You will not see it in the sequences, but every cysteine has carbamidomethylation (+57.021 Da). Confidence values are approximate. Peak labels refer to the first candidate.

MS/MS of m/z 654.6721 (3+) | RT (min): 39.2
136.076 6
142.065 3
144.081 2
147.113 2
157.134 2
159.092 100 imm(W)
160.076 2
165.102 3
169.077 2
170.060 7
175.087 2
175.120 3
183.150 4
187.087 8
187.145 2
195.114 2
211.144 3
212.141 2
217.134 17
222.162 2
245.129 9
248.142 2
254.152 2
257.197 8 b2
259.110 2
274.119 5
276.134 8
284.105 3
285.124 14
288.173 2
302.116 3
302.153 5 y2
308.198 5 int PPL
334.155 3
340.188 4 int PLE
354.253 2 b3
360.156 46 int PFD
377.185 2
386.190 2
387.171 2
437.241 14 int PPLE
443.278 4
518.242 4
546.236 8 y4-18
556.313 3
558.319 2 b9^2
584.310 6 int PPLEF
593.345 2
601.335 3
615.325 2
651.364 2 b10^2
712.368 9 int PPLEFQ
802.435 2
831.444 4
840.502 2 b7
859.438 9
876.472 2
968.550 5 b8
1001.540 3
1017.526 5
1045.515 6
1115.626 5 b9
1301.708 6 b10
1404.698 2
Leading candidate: KKPPLEFQFWPFDWP (confidence 99%)
Calculated monoisotopic mass: 1960.9876 Da
Precursor error: +3.5 ppm
Explained intensity: 55%
Bond coverage: 7 of 14
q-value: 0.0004
Source protein: Outer membrane protein assembly factor BamE domain-containing protein (NITMOv2_0246, A0A0K2G6X8)
Species: Nitrospira moscoviensis
Order not shown by the fragments: P4-F7, P11-D13, W14-P15

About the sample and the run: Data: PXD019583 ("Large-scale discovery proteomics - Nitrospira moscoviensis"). The sample comes from Nitrospira moscoviensis. The sample: strain: M-1; genome: NZ_CP011801.1; material: cells; medium: NOB mineral salts medium with nitrite; setting: membrane bioreactor, steady state; extract: membrane protein fraction (DDM solubilised). Proteins were subjected to digestion with trypsin. MS instrument: Q Exactive.